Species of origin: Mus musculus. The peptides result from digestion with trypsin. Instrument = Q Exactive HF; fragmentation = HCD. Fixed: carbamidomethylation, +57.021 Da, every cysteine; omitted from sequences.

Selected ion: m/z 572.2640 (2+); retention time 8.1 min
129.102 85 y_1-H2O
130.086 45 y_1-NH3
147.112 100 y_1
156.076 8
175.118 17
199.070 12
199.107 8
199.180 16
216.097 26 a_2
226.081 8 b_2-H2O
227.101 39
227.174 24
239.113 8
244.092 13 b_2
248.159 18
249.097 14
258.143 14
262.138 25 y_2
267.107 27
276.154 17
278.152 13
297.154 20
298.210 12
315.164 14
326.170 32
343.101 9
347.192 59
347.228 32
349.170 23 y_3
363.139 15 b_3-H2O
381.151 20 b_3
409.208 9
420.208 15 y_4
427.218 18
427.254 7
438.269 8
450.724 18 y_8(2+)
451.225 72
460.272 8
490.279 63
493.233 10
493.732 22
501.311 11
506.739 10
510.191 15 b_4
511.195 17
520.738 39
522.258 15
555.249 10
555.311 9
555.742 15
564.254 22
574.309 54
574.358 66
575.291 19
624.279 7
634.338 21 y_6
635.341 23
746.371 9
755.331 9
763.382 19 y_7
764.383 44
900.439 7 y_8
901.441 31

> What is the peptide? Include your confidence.
NEHELTASDK
Certainty: 0.99

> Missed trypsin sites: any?
There are none.

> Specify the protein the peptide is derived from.
Titin (Ttn, A2ASS6), residues 6348 to 6357.